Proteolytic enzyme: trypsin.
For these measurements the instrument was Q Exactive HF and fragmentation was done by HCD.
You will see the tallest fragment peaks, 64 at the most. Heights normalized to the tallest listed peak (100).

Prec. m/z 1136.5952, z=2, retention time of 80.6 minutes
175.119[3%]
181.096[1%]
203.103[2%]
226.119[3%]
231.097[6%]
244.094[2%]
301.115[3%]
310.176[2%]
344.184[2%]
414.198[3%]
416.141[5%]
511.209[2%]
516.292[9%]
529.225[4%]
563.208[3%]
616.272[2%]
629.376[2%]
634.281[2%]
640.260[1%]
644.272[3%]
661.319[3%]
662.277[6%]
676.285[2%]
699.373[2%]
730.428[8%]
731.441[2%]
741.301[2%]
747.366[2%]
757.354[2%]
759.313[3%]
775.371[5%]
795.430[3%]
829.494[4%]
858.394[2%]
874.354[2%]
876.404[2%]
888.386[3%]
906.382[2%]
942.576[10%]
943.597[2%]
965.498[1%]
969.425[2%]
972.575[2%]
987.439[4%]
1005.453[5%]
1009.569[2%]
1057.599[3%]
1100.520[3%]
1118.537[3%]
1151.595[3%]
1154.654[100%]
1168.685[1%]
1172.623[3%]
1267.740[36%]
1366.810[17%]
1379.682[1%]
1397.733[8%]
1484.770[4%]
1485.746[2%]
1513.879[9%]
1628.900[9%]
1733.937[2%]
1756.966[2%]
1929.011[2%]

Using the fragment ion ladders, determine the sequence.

The neutral mass calculated from the precursor m/z 1136.5952 and charge 2+ is 2271.176 Da.

Take water plus a proton (19.018) as the start and read the y series from the C-terminus:
y1 175.119: +156.101 = R
y? 516.292: +341.173 = a gap, not read here
y? 629.376: +113.084 = L/I
y? 730.428: +101.052 = T
y? 829.494: +99.066 = V
y? 942.576: +113.082 = L/I
y? 1057.599: +115.023 = D
y? 1154.654: +97.055 = P
y? 1267.740: +113.086 = L/I
y? 1366.810: +99.070 = V
y? 1513.879: +147.069 = F
y? 1628.900: +115.021 = D
y? 1756.966: +128.066 = Q
y? 1929.011: +172.045 = a mass that would fit D + G
Interval from the last y ion to the full peptide (MH+): 343.17 = a gap, not read here

The b ions, taken from the N-terminus, build up from a proton (1.007):
b2 231.097: +230.090 = a mass that would fit E + T, or M + V
b3 344.184: +113.087 = L/I
b? 759.313: +415.129 = a gap, not read here
b? 906.382: +147.069 = F
b? 1005.453: +99.071 = V
b? 1118.537: +113.084 = L/I

From these steps alone: [gap 230.090]L[gap 172.045]QDFVLPDLVTL[gap 341.173]R. Leu and Ile weigh the same, so both are written L.

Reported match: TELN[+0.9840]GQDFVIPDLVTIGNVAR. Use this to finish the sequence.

230.090 = TE (calculated 230.090)
172.045 = N[+0.9840]G (calculated 172.048)
341.173 = GNVA (calculated 341.170)
Total: 2271.175 Da calculated, 2271.176 Da from the precursor.

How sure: 95%
Annotation: y1 at 175.119 | a2 at 203.103 | b2 at 231.097 | int(QD) at 244.094 | int(N[+0.9840]GQ) at 301.115 | b3 at 344.184 | int(LN[+0.9840]GQ) at 414.198 | int(N[+0.9840]GQD) at 416.141 | y5 at 516.292 | y6 at 629.376 | y7 at 730.428 | b7-H2O at 741.301 | b7 at 759.313 | y8 at 829.494 | b8-H2O at 888.386 | b8 at 906.382 | y9 at 942.576 | b9-H2O at 987.439 | b9 at 1005.453 | y10 at 1057.599 | b10-H2O at 1100.520 | b10 at 1118.537 | y11 at 1154.654 | y12 at 1267.740 | y13 at 1366.810 | y14 at 1513.879 | y15 at 1628.900 | y16 at 1756.966 | y18 at 1929.011